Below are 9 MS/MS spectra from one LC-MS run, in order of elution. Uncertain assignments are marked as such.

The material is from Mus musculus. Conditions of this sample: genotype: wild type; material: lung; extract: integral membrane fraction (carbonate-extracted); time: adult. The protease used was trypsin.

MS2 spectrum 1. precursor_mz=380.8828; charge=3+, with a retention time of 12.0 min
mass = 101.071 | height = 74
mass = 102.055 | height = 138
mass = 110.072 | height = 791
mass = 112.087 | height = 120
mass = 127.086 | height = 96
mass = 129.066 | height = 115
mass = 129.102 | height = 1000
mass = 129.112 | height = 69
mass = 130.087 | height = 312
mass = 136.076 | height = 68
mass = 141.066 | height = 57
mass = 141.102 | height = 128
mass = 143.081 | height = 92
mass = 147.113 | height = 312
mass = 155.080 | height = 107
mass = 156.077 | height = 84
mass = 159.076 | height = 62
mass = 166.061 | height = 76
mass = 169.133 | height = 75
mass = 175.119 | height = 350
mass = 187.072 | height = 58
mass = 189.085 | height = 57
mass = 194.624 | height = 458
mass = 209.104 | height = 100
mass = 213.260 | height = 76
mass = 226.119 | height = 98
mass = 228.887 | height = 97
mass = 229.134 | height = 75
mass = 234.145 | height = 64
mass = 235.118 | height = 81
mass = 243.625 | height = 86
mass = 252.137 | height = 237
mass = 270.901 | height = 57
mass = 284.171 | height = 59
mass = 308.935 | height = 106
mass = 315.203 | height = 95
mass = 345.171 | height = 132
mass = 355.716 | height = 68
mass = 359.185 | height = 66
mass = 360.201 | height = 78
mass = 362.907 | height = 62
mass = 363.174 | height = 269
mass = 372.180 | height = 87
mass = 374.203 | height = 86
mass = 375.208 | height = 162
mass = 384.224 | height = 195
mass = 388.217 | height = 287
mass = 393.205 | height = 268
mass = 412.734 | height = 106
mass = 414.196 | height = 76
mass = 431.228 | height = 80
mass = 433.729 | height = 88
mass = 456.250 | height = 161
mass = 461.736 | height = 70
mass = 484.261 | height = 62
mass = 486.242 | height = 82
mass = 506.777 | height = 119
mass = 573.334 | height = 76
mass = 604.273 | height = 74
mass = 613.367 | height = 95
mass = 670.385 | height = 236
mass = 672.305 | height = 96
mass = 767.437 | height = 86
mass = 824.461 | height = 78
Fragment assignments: 147.113 is y1, 234.145 is y2, 388.217 is y4, 573.334 is y5, 670.385 is y6, 767.437 is y7, 384.224 is y7++, 824.461 is y8, 412.734 is y8++, 456.250 is y9++, 506.777 is y10++, 374.203 is b4, 129.102 is y1-H2O, 130.087 is y1-NH3, 375.208 is parent-NH3+++
Best match: KTSGPPK[Carbamidomethyl]GPSK
Confidence in the match: 75%

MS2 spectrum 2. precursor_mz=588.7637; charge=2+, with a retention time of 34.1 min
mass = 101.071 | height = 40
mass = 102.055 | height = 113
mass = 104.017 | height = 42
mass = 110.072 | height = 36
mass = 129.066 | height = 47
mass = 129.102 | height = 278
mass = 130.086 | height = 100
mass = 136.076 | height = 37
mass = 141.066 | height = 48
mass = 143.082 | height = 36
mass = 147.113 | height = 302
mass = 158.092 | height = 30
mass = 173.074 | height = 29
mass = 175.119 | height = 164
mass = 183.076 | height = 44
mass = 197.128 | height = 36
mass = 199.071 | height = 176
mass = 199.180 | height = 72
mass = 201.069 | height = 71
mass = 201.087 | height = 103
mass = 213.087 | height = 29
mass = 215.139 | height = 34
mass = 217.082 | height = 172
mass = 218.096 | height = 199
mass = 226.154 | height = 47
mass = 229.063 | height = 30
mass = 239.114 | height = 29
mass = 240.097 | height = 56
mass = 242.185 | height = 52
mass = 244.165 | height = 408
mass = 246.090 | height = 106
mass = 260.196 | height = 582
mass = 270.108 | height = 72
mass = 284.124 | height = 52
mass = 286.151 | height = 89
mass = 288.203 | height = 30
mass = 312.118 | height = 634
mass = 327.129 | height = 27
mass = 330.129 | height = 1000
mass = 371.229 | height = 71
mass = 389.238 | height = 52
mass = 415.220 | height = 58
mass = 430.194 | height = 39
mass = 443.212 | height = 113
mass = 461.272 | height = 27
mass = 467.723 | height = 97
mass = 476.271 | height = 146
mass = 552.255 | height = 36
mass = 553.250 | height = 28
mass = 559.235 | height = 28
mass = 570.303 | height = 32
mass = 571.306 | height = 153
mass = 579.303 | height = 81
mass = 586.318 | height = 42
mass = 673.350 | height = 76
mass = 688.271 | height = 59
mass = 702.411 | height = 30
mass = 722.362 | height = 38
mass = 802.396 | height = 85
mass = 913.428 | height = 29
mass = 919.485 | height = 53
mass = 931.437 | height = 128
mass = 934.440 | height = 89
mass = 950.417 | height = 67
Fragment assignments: 147.113 is y1, 244.165 is y2, 586.318 is y6, 673.350 is y7, 802.396 is y8, 931.437 is y9, 553.250 is y10++, 246.090 is b2, 129.102 is y1-H2O, 130.086 is y1-NH3, 226.154 is y2-H2O, 913.428 is y9-H2O, 218.096 is a2, 102.055 is immonium E
Best match: AC[Propionamide]EESGGLDPK
Confidence in the match: 90%
Mass error: -0.0 ppm | Protein match: Sodium channel protein type 7 subunit alpha (Scn7a, B1AYL1) | Order taken from the database: G6-D9

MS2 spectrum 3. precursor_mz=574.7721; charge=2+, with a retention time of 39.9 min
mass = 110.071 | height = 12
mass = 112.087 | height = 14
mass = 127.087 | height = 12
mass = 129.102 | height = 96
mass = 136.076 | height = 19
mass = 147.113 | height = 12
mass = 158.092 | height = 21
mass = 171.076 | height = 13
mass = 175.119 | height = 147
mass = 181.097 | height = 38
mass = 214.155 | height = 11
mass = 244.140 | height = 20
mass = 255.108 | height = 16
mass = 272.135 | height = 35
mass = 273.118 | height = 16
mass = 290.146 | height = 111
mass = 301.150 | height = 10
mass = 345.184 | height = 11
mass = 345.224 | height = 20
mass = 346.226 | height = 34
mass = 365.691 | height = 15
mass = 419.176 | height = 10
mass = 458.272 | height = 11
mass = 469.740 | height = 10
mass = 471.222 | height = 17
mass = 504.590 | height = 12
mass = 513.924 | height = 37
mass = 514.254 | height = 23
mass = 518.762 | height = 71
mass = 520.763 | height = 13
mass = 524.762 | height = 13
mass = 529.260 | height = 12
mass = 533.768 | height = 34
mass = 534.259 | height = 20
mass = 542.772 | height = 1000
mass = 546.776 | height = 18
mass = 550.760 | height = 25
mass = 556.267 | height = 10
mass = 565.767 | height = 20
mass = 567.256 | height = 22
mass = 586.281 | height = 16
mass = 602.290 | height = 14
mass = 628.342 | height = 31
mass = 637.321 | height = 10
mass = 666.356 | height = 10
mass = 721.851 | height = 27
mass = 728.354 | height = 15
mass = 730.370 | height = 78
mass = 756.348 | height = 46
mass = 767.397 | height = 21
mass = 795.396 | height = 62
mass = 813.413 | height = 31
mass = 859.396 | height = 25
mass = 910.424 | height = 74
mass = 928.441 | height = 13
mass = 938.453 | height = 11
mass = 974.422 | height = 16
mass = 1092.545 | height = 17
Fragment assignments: 175.119 is y1, 290.146 is y2, 730.370 is y6, 365.691 is y6++, 272.135 is b2, 859.396 is b7, 974.422 is b8, 158.092 is y1-NH3, 273.118 is y2-NH3, 813.413 is y7-CH4SO, 255.108 is b2-NH3, 666.356 is b6-CH4SO, 795.396 is b7-CH4SO, 910.424 is b8-CH4SO, 244.140 is a2, 542.772 is parent-CH4SO++, 565.767 is parent-H2O++, 112.087 is immonium R-NH3
Best match: [Formyl]-SRM[Oxidation]PTLEDR
Confidence in the match: 85%
Mass error: +0.4 ppm | Protein match: Cytochrome P450 2F2 (Cyp2f2, P33267) | Order taken from the database: S1-R2, P4-E7

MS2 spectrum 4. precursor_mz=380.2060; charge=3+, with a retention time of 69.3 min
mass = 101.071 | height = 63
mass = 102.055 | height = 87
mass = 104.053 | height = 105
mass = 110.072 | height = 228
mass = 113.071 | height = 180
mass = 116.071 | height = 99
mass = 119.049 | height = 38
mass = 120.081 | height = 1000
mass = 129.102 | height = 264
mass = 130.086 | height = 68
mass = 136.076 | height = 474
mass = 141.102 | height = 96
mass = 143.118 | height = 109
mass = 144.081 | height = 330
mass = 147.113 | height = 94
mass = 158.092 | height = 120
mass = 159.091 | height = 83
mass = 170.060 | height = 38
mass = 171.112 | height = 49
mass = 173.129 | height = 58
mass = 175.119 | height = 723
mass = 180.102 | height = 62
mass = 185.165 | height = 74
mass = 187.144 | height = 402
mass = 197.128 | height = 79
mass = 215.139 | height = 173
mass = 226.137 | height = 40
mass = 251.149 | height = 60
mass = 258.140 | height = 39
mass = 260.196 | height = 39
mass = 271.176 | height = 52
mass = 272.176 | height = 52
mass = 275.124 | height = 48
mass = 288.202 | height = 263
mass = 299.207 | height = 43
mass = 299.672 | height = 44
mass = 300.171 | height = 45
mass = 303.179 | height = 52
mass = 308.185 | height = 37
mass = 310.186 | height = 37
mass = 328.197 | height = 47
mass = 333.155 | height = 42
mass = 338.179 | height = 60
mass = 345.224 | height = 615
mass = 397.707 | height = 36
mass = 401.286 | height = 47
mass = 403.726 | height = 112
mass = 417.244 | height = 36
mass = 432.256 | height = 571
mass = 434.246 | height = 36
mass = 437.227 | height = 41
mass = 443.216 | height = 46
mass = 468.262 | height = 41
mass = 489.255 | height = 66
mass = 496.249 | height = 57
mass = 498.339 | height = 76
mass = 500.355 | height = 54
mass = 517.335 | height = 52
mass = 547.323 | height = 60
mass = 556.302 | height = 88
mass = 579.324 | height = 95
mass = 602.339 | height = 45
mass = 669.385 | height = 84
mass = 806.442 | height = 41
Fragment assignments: 175.119 is y1, 288.202 is y2, 345.224 is y3, 432.256 is y4, 579.324 is y5, 403.726 is y7++, 333.155 is b2, 158.092 is y1-NH3, 271.176 is y2-NH3, 328.197 is y3-NH3, 338.179 is y6-H2O++, 143.118 is int(GL-CO), 171.112 is int(GL), 299.207 is int(K[Carbamidomethyl]L), 104.053 is immonium M, 120.081 is immonium F
Best match: M[Oxidation]K[Carbamidomethyl]LNFSGLR
Confidence in the match: 40%
Lower-ranked matches: [Carbamidomethyl]-M[Oxidation]KLNFSGLR 35%

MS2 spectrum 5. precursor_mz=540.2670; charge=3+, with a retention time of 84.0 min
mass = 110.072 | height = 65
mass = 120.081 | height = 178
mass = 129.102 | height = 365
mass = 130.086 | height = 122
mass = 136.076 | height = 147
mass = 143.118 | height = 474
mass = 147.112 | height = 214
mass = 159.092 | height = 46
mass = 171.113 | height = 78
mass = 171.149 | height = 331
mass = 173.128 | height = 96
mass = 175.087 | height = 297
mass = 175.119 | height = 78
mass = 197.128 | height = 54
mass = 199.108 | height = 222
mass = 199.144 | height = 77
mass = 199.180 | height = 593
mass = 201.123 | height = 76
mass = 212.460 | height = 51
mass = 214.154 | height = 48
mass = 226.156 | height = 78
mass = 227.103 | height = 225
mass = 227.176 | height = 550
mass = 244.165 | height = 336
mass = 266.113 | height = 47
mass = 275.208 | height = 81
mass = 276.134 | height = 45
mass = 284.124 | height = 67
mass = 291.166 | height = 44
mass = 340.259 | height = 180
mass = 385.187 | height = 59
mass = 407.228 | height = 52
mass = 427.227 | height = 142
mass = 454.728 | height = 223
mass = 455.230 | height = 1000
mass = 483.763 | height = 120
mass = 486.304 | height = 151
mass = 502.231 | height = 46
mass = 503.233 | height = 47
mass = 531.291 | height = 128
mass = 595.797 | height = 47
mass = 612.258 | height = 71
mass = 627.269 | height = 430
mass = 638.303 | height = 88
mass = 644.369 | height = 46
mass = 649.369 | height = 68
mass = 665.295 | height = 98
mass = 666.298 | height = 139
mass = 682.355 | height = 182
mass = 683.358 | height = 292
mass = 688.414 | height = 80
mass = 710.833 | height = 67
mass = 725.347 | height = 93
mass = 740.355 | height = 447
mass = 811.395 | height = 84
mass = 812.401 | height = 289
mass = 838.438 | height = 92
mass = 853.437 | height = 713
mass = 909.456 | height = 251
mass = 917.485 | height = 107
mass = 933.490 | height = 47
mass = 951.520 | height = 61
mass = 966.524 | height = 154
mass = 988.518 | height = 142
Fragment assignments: 147.112 is y1, 275.208 is y2, 688.414 is y6, 917.485 is y8, 988.518 is y9, 595.797 is y10++, 710.833 is y12++, 199.144 is b2, 129.102 is y1-H2O, 130.086 is y1-NH3, 171.149 is a2, 159.092 is immonium W
Best match: VVDDW[Oxidation]ANDGWGLKK
Confidence in the match: 40%

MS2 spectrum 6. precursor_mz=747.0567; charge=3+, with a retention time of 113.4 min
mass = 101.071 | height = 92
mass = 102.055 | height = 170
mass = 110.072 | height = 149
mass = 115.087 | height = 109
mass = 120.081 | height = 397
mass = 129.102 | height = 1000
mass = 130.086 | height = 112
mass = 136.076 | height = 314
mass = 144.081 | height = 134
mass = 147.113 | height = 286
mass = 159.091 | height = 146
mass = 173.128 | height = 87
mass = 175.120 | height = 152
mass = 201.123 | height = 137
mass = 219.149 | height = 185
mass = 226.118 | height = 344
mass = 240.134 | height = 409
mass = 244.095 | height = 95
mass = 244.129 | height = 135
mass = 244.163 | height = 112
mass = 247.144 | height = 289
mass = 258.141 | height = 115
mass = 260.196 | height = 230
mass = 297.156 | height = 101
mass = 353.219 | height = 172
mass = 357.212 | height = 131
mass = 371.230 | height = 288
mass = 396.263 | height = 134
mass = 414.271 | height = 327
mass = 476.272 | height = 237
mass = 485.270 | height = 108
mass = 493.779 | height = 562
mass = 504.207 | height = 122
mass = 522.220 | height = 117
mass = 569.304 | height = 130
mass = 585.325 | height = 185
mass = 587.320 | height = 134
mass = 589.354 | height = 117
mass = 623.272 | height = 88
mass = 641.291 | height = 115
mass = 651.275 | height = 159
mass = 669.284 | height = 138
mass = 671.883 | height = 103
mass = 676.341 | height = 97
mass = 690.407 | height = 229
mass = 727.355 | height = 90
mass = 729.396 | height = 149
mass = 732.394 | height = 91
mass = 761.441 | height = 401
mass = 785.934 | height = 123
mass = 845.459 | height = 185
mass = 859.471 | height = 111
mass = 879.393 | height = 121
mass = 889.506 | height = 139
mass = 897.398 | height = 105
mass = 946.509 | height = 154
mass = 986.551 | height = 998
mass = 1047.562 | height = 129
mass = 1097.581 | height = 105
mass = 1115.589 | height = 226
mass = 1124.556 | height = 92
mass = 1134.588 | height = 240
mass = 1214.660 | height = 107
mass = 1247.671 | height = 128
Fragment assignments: 147.113 is y1, 260.196 is y2, 476.272 is y4, 589.354 is y5, 690.407 is y6, 761.441 is y7, 889.506 is y8, 986.551 is y9, 493.779 is y9++, 1115.589 is y10, 1214.660 is y11, 671.883 is y12++, 729.396 is y13++, 785.934 is y14++, 859.471 is y15++, 258.141 is b2, 371.230 is b3, 522.220 is b4, 669.284 is b5, 897.398 is b7, 1124.556 is b9, 129.102 is y1-H2O, 130.086 is y1-NH3, 485.270 is y9-NH3++, 1097.581 is y10-H2O, 240.134 is b2-H2O, 353.219 is b3-H2O, 504.207 is b4-H2O, 651.275 is b5-H2O, 879.393 is b7-H2O, 102.055 is a1, 641.291 is a5, 173.128 is int(IS-CO), 201.123 is int(IS), 226.118 is int(PQ), 244.129 is int(DK), 297.156 is int(PQA), 357.212 is int(LDK), 101.071 is immonium Q, 120.081 is immonium F
Best match: EKLC[Trioxidation]FLDKVEPQATISEIK
Confidence in the match: 90%
Mass error: +1.3 ppm | Protein match: Very-long-chain enoyl-CoA reductase (Tecr, Q9CY27) | Order taken from the database: E1-K2, S16-E17

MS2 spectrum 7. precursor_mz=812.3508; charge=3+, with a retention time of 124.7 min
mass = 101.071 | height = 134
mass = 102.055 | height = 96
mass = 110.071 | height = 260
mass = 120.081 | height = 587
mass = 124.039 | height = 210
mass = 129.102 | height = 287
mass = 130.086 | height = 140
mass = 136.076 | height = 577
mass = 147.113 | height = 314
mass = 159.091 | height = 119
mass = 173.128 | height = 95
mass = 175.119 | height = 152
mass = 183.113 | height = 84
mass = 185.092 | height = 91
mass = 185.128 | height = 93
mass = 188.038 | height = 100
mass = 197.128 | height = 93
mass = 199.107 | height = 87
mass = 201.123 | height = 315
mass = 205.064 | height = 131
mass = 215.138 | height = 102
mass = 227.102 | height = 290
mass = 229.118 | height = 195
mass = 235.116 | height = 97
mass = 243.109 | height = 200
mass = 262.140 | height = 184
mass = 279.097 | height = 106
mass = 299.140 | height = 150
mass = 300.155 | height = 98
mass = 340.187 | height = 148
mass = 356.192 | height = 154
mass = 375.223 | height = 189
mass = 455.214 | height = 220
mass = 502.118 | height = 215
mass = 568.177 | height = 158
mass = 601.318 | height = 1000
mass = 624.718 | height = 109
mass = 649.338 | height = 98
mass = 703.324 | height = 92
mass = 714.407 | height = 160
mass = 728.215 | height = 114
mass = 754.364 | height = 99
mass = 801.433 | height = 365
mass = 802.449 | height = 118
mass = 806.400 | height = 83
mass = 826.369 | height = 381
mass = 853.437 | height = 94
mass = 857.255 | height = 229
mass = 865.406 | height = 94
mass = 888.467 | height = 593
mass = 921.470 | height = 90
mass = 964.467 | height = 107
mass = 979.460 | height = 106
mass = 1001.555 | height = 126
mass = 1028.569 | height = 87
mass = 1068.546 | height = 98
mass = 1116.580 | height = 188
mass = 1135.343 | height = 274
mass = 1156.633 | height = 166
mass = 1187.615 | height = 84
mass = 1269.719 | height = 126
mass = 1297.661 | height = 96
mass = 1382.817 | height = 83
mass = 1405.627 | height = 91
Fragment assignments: 147.113 is y1, 262.140 is y2, 375.223 is y3, 601.318 is y5, 714.407 is y6, 801.433 is y7, 888.467 is y8, 1001.555 is y9, 1116.580 is y10, 1187.615 is y11, 205.064 is b2, 728.215 is b7, 857.255 is b8, 1135.343 is b10, 129.102 is y1-H2O, 130.086 is y1-NH3, 173.128 is int(LS-CO), 183.113 is int(LS-H2O), 185.128 is int(LA), 199.107 is int(PE-CO), 201.123 is int(LS), 227.102 is int(PE), 229.118 is int(DL), 279.097 is int(YD), 300.155 is int(DLA), 340.187 is int(LPE), 455.214 is int(PEID), 102.055 is immonium E, 136.076 is immonium Y
Best match: GM[Oxidation]SADPEEYDLADLSSLPEIDK plus an aluminium ion in place of three protons (+23.958 Da), site not determined
Confidence in the match: 90%
Protein match: NADPH--cytochrome P450 reductase (Por, P37040)

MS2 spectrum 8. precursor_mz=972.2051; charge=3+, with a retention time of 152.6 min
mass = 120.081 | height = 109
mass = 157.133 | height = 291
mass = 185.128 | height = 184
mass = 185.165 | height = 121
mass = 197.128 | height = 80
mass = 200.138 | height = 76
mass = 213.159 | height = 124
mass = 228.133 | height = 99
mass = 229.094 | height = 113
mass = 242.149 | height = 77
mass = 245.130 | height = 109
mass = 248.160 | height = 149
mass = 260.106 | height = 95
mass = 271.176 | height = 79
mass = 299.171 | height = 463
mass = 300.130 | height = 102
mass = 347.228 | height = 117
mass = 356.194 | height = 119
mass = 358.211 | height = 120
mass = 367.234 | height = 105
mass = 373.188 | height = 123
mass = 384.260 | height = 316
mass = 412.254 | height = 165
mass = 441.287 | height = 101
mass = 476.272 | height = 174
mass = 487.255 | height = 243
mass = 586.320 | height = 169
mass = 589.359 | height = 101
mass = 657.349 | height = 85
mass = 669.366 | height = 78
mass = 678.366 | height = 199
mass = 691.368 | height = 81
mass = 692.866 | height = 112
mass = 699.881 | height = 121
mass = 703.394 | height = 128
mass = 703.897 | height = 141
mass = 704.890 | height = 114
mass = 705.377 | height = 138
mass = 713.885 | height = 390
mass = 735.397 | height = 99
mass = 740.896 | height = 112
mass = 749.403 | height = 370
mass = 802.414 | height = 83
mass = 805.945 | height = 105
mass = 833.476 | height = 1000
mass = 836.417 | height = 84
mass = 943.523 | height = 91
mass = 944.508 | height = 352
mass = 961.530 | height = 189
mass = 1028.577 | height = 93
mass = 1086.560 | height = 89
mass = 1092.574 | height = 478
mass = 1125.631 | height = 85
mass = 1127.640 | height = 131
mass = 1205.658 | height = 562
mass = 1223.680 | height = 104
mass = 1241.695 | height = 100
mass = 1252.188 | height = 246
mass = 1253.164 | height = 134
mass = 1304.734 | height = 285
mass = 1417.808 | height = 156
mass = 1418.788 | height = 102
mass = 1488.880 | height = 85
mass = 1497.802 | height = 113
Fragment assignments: 248.160 is y2, 347.228 is y3, 476.272 is y4, 589.359 is y5, 833.476 is y7, 961.530 is y8, 1092.574 is y9, 1205.658 is y10, 1304.734 is y11, 1417.808 is y12, 1223.680 is y22++, 1252.188 is y23++, 185.128 is b2, 242.149 is b3, 299.171 is b4, 412.254 is b5, 802.414 is b9, 1028.577 is b11, 1127.640 is b12, 1241.695 is b13, 1497.802 is b16, 943.523 is y8-H2O, 944.508 is y8-NH3, 157.133 is a2, 271.176 is a4, 384.260 is a5, 185.165 is int(LV-CO), 197.128 is int(PV), 213.159 is int(LV), 228.133 is int(LGG), 229.094 is int(NN), 245.130 is int(IM), 260.106 is int(MQ), 300.130 is int(NNA), 358.211 is int(PFL), 367.234 is int(IGPV), 373.188 is int(IMQ), 487.255 is int(PFLE), 586.320 is int(PFLEV), 120.081 is immonium F
Best match: ALGGIGPVDLLVNNAALVIMQPFLEVTK and a sodium ion in place of a proton (+21.982 Da), position not fixed by the fragments
Confidence in the match: 90%
Protein match: Carbonyl reductase [NADPH] 2 (Cbr2, P08074)

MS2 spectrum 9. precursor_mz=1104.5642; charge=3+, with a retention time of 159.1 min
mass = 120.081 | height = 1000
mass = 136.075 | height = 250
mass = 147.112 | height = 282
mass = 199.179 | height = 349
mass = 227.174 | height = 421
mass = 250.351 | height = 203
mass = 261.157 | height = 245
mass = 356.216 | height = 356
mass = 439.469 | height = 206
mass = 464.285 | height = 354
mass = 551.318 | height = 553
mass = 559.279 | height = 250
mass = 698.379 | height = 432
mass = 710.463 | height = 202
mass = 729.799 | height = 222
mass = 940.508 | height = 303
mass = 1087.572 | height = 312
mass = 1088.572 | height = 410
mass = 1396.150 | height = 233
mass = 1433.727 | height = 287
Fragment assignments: 147.112 is y1, 464.285 is y4, 551.318 is y5, 698.379 is y6, 940.508 is y8, 1087.572 is y9, 1433.727 is y12, 227.174 is b2, 356.216 is b3, 199.179 is a2, 261.157 is int(LF), 120.081 is immonium F, 136.075 is immonium Y, 1088.572 is y9 M+1
Best match: LLELFYQTFSLISSFSSQMFELFSGFLK with an M+2 precursor
Confidence in the match: 85%
Protein match: Cytochrome P450 2B10 (Cyp2b10, P12791) | Order taken from the database: L4-S16, S17-M19, E21-L22, G25-L27